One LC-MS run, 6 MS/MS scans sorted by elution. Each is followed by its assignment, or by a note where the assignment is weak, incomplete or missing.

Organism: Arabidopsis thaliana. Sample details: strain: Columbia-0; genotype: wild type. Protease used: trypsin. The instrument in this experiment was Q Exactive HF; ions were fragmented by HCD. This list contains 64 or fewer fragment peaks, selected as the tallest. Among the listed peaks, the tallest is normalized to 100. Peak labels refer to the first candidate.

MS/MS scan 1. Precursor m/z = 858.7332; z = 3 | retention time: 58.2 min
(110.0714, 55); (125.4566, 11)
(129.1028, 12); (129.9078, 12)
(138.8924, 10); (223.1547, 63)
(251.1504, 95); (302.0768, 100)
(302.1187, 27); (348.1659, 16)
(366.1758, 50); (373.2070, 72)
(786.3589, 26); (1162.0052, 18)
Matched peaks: y3 373.2070; y7 786.3589; b2 251.1504; b3 366.1758; y1-H2O 129.1028; b3-H2O 348.1659; a2 223.1547; imm H 110.0714
Candidates, best first:
  HLDPSIYLM(ox)NDENKTPSNDPEK with an M+1 precursor, low

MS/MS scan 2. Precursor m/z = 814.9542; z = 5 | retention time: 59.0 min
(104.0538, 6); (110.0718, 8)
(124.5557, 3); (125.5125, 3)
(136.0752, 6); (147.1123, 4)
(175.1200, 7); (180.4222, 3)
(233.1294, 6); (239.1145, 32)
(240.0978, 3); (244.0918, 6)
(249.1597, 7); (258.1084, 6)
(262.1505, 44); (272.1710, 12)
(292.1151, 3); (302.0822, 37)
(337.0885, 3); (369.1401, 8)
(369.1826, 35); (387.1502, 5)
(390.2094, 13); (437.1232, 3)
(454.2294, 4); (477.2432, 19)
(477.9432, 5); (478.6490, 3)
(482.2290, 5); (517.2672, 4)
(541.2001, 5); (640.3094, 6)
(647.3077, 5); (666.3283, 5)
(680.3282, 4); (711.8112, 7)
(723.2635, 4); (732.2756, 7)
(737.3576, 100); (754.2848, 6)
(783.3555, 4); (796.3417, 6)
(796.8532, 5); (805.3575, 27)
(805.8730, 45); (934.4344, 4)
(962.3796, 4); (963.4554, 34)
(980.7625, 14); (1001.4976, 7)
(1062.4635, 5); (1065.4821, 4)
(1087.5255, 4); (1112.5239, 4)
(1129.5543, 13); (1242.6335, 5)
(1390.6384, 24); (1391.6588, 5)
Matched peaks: y1 175.1200; y2 262.1505; y3 390.2094; y4 477.2432; y5 640.3094; y6 737.3576; y6++ 369.1826; y29+++ 1062.4635; b2 244.0918; imm M 104.0538; imm H 110.0718; imm Y 136.0752
Candidates, best first:
  NEM(ox)QGNHGVSYYPAHSLPVHQSYN(deam)GNGMGGMPYSQSR with an M+2 precursor, very low
  NEM(ox)QGNHGVSYYPAHSLPVHQSYNGN(deam)GMGGMPYSQSR with an M+2 precursor, very low
  NEM(ox)QGN(deam)HGVSYYPAHSLPVHQSYNGNGMGGMPYSQSR with an M+2 precursor, very low

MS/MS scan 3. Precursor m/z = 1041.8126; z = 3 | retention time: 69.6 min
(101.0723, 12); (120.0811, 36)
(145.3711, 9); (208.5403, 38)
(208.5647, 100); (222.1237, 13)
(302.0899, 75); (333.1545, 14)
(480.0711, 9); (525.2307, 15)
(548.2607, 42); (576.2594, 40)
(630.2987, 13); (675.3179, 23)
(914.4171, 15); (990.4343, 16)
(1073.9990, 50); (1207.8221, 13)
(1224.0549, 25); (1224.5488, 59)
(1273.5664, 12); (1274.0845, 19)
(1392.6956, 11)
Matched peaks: y5 525.2307; y20++ 1073.9990; y23++ 1224.0549; y24++ 1273.5664; b3 333.1545; b5 576.2594; b6 675.3179; a5 548.2607; imm F 120.0811; y23++ 13C 1224.5488
Candidates, best first:
  FGQGWVGENPAGPEEDDSQKQNILM(ox)SSGK with an M+2 precursor, very low
  FGQGWVGENPAGPEEDDSQKQNLLM(ox)SSGK with an M+2 precursor, very low
I/L variants: identical fragment masses.

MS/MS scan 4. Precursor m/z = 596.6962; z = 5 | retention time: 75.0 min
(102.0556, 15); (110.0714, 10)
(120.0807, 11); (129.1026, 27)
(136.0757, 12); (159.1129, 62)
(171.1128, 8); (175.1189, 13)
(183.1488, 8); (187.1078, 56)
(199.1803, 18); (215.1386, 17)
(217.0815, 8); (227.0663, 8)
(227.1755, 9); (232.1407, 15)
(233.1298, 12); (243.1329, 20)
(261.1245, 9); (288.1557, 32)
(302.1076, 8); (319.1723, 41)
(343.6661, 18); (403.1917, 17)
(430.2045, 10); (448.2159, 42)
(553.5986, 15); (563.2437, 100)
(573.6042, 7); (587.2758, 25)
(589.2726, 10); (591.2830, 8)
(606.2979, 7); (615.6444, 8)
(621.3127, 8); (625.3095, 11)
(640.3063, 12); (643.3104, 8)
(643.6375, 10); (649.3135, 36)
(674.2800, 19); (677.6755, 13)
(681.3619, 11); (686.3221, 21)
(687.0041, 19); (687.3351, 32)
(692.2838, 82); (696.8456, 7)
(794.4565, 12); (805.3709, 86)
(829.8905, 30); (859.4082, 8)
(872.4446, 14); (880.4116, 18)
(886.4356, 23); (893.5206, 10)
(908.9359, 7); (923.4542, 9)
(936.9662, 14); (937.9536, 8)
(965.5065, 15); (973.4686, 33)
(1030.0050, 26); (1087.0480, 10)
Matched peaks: y1 175.1189; y2 232.1407; y3 319.1723; y4 448.2159; y5 563.2437; y6 692.2838; y7 805.3709; y7++ 403.1917; b2 187.1078; b3 288.1557; b17++ 973.4686; b17+++ 649.3135; b18++ 1030.0050; b18+++ 687.0041; y4-H2O 430.2045; y6-H2O 674.2800; a2 159.1129; internal LI-CO 199.1803; internal LE-CO 215.1386; internal ES 217.0815; internal LI 227.1755; internal LE 243.1329; imm E 102.0556; imm H 110.0714; imm F 120.0807; b18+++ 13C 687.3351
Candidates, best first:
  SVTPLVKPHNFM(ox)HPDDNLILEDESGR with an M+3 precursor, fairly high
Modified residues: oxidation on M12 | Formula: C129H202N36O43S | Backbone bonds with an ion: 11 of 25 | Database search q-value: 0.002

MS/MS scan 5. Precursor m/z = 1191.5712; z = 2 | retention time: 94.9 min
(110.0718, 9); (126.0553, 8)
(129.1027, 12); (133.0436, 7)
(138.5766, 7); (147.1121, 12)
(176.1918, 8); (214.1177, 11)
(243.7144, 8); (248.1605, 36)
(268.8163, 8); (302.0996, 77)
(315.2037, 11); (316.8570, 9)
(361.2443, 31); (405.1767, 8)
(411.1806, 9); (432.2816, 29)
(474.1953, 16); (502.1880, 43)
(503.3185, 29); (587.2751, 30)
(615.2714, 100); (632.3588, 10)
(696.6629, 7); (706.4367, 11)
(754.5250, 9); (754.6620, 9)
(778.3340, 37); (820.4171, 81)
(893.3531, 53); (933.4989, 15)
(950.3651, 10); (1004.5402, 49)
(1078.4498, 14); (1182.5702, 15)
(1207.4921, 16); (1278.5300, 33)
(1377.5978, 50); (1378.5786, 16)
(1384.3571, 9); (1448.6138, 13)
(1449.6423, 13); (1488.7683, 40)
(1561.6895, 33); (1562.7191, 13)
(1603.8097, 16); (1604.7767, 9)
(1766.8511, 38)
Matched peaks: y1 147.1121; y2 248.1605; y3 361.2443; y4 432.2816; y5 503.3185; y6 632.3588; y8 820.4171; y9 933.4989; y10 1004.5402; y15 1488.7683; y16 1603.8097; y17 1766.8511; b4 502.1880; b5 615.2714; b6 778.3340; b7 893.3531; b8 950.3651; b9 1078.4498; b10 1207.4921; b11 1278.5300; b12 1377.5978; b13 1448.6138; b14 1561.6895; y1-H2O 129.1027; a5 587.2751; precursor-NH3++ 1182.5702; internal C(cam)HL 411.1806; imm H 110.0718; imm C(cam) 133.0436
Candidates, best first:
  GFC(cam)HLYDGQEAVAIGMEAAITK with an M+1 precursor, high
Modified residues: carbamidomethylation on C3 | Formula: C104H161N27O33S2 | Backbone bonds with an ion: 17 of 21 | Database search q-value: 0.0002

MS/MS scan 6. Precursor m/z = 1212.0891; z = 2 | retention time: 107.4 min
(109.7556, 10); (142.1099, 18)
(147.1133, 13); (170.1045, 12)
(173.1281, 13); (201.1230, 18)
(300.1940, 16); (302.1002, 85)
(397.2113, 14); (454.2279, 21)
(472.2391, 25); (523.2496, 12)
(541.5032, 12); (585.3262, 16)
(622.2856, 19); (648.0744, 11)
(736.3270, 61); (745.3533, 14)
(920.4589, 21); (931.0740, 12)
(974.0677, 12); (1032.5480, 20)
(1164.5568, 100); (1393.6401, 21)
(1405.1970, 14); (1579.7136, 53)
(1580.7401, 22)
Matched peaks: y1 147.1133; y5 622.2856; y6 736.3270; y8 920.4589; y10 1164.5568; y12 1393.6401; y14 1579.7136; b5 472.2391; b6 585.3262; b7 745.3533; b5-H2O 454.2279; internal SVI 300.1940
Candidates, best first:
  GIDSVIC(cam)VSVNDPFAINGW(diox)AEK, very low